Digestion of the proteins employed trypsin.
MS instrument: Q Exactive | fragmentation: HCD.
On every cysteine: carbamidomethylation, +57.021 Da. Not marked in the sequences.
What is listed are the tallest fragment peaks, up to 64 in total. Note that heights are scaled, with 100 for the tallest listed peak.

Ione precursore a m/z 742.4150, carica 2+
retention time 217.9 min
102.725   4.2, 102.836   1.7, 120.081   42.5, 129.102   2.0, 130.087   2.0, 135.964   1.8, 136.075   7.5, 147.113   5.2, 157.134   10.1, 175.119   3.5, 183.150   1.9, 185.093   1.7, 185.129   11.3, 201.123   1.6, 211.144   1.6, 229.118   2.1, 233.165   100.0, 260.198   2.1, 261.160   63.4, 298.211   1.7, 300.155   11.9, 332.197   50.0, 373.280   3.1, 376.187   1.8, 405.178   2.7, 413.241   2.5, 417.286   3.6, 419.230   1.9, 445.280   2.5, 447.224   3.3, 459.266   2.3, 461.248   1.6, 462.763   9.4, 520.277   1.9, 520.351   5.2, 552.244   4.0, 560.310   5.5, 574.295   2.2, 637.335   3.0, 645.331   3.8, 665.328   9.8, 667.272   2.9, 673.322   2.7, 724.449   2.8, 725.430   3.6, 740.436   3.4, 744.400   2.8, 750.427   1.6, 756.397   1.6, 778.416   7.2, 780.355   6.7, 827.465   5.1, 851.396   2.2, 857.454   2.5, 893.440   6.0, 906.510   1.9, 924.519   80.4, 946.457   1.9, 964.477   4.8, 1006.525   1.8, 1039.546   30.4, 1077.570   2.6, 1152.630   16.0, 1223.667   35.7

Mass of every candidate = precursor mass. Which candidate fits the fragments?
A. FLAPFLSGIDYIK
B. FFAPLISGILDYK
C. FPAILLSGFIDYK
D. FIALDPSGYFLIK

Select D (FIALDPSGYFLIK). Matches (b and y ions) = 6 for A, 1 for B, 1 for C and 18 for D.

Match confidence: 0.99
Explained peaks:
147.11: y1
260.20: y2
373.28: y3
520.35: y4
740.44: y6
827.47: y7
924.52: y8
462.76: y8++
1039.55: y9
520.28: y9++
1152.63: y10
1223.67: y11
261.16: b2
332.20: b3
445.28: b4
560.31: b5
744.40: b7
964.48: b9
129.10: y1-H2O
130.09: y1-NH3
906.51: y8-H2O
233.17: a2
417.29: a4
157.13: int(IA-CO)
185.09: int(PS)
185.13: int(IA)
201.12: int(LD-CO)
229.12: int(LD)
298.21: int(IAL)
300.16: int(ALD)
405.18: int(PSGY)
413.24: int(IALD)
552.24: int(PSGYF)
665.33: int(PSGYFL)
120.08: imm F
136.08: imm Y